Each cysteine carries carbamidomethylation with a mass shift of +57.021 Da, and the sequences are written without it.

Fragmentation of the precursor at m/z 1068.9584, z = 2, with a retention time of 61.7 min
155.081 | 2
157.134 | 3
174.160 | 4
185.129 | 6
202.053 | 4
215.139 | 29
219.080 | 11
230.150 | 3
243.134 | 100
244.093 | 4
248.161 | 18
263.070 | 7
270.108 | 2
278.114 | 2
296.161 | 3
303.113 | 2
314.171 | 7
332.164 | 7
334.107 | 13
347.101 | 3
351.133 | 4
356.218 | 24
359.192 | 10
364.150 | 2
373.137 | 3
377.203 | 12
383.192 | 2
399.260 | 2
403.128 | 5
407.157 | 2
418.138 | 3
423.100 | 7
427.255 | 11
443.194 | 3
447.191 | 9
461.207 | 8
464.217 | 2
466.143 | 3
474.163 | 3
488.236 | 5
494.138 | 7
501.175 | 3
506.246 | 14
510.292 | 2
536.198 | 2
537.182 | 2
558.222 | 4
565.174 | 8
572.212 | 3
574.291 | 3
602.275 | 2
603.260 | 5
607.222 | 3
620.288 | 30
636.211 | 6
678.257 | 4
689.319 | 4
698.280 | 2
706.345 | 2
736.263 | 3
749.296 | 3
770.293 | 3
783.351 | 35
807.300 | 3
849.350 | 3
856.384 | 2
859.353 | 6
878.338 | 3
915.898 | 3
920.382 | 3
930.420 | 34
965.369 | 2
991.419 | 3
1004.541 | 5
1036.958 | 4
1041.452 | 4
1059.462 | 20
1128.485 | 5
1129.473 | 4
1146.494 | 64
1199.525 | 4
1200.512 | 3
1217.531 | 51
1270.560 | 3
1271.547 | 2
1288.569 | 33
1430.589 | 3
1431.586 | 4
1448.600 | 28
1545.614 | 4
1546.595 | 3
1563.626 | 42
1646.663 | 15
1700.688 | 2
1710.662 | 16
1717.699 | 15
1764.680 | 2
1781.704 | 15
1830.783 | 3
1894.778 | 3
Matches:
1. IEIAM(+15.99)DCAASEFYNEETK | 99%
Molecular formula: C90H137N21O35S2; Theoretical neutral mass: 2135.9027 Da; Intensity explained: 89%; Protein: Enolase 1 (ENO, P51555); Observed mass: 2135.902 Da; Stretches of unproven order: I1-E2, T17-K18
Peak identities: 157.134 int. IA-CO, 185.129 int. IA, 215.139 a2, 219.080 int. AM(+15.99), 230.150 y2-H2O, 243.134 b2, 244.093 int. NE, 248.161 y2, 263.070 int. M(+15.99)D, 278.114 int. YN, 296.161 int. EIA-H2O, 303.113 int. CAA, 314.171 int. EIA, 332.164 int. IAM(+15.99), 334.107 int. AM(+15.99)D, 347.101 int. DCA, 356.218 b3, 359.192 y3-H2O, 364.150 int. SEF, 373.137 int. NEE, 377.203 y3, 399.260 a4, 407.157 int. YNE, 418.138 int. DCAA, 423.100 int. M(+15.99)DC, 427.255 b4, 447.191 int. IAM(+15.99)D, 461.207 int. EIAM(+15.99), 488.236 y4-H2O, 494.138 int. AM(+15.99)DC, 506.246 y4, 510.292 b5-CH4SO, 536.198 int. YNEE, 574.291 b5, 602.275 y5-H2O, 603.260 y5-NH3, 620.288 y5, 689.319 b6, 783.351 y6, 849.350 b7, 856.384 b8-CH4SO, 920.382 b8, 930.420 y7, 991.419 b9, 1036.958 p-CH4SO++, 1041.452 y8-H2O, 1059.462 y8, 1128.485 y9-H2O, 1129.473 y9-NH3, 1146.494 y9, 1199.525 y10-H2O, 1200.512 y10-NH3, 1217.531 y10, 1270.560 y11-H2O, 1271.547 y11-NH3, 1288.569 y11, 1430.589 y12-H2O, 1431.586 y12-H2O iso1, 1448.600 y12, 1545.614 y13-H2O, 1546.595 y13-NH3, 1563.626 y13, 1646.663 y14-CH4SO, 1710.662 y14, 1717.699 y15-CH4SO, 1764.680 y15-NH3, 1781.704 y15, 1830.783 y16-CH4SO, 1894.778 y16

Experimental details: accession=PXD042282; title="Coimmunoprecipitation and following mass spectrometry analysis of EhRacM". The material is from Entamoeba histolytica HM-1:IMSS. Sample details: strain: HM-1:IMSS; material: trophozoites; genotype: HA-EhRacM overexpression; treatment: DSP crosslinking; medium: BIS medium; extract: anti-HA co-immunoprecipitation eluate. The proteins were cleaved with trypsin. Tandem mass spectra were obtained on Orbitrap Fusion Lumos.